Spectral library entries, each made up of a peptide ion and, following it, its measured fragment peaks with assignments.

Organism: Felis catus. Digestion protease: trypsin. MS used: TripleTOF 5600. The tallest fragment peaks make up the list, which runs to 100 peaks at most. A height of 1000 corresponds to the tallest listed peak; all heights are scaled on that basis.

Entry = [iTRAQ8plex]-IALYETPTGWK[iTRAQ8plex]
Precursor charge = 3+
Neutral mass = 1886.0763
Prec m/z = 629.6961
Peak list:
102.054; 37 imm E
129.103; 31
130.066; 31
132.081; 26
136.077; 452 imm Y
139.086; 100
141.094; 92
143.106; 133
145.100; 54
145.110; 88
147.109; 67
149.117; 72
157.100; 33
159.094; 168 imm W
161.111; 25
163.113; 32
170.060; 28
171.113; 160
181.100; 70
185.094; 34
199.111; 99
201.182; 188
203.184; 139
205.192; 133
213.087; 44
216.113; 39
219.194; 174
221.194; 111
221.204; 35
223.203; 122
233.131; 35
238.121; 88
249.160; 38
256.133; 45
293.119; 60
304.228; 42
305.211; 230 whole tag
376.249; 27
390.295; 104 a1
390.311; 28
404.279; 75
414.215; 61
418.297; 639 b1
433.261; 41
442.192; 25
451.316; 570 y1
452.306; 50
452.338; 28
459.279; 47
459.297; 40
461.342; 67 a2
472.223; 28
477.302; 56
489.332; 1000 b2
552.346; 34
552.366; 63
552.382; 47
564.378; 28
564.411; 65
574.417; 108 a3
602.416; 890 b3
603.447; 45
619.380; 25
622.382; 44
624.370; 35
637.369; 39
637.400; 144 y2
653.422; 52
694.388; 46
694.409; 344 y3
694.439; 65
737.502; 43
750.431; 26
750.461; 73
761.400; 33
765.447; 65
765.465; 154
765.487; 148 b4
765.503; 88
767.419; 27
777.472; 26
795.455; 133 y4
795.492; 63
805.434; 39
805.466; 45
838.448; 51
866.513; 38
874.474; 30
892.514; 90 y5
892.536; 107
892.554; 38
893.500; 41
894.510; 301 b5
894.546; 70
895.498; 42
973.376; 38
977.561; 48 b6-H2O
978.547; 34
991.407; 31
995.587; 54 b6
END
Conf.: 0.99